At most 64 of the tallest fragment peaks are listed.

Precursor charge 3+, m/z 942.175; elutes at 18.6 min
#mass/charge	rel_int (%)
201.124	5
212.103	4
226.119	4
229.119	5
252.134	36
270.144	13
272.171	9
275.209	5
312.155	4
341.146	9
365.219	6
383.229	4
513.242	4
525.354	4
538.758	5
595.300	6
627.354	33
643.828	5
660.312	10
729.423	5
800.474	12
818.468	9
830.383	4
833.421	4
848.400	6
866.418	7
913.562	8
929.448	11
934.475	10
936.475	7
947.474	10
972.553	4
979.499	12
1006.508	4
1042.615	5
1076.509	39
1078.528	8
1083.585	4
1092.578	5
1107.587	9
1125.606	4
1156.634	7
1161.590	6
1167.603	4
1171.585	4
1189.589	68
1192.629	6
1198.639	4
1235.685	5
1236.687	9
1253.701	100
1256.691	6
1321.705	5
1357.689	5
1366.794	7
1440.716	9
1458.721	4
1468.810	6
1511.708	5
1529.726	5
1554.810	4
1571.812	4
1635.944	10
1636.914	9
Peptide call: LFDHFSTVELPATIPNEIFQHLKK
Match confidence: 99%
Mods: none | Theoretical neutral mass: 2823.4960 Da | Bond coverage: 16 of 23 | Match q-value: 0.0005 | Measured neutral mass: 2823.503 Da | Residues whose order the peaks leave open: L1-H4, S6-T7, F19-Q20, H21-L22
Interpreted peaks: y_10 at 1253.701, b_10 at 1189.589, b_9 at 1076.509, int PAT-H2O at 252.134, y_10 2+ at 627.354, int PAT at 270.144, y_6 at 800.474, b_8-H2O at 929.448, b_8 at 947.474, y_14 at 1635.944, b_5 at 660.312, y_14 2+ at 818.468, b_13-H2O at 1440.716, int PNE at 341.146, y_10-NH3 at 1236.687, y_7 at 913.562, y_9 at 1156.634, y_11 at 1366.794, b_10 2+ at 595.300, b_7 at 848.400, b_11 2+ at 643.828, y_2 at 275.209, y_8 at 1042.615, int TV at 201.124, int VE at 229.119, b_12 at 1357.689, b_9 2+ at 538.758, y_10-H2O at 1235.685, y_4 at 525.354, b_10-H2O at 1171.585, b_14 at 1571.812, b_7-H2O at 830.383, int LPAT at 383.229, b_13 at 1458.721, b_4 at 513.242, int PN at 212.103

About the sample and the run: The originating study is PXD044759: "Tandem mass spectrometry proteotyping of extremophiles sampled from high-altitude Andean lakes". Recorded for this sample: organism: unclassified Chromatiaceae bacterium; strain: isolate SS13; material: cells. Peptides were produced with trypsin as the protease. Measurements were performed with Q Exactive HF as the instrument.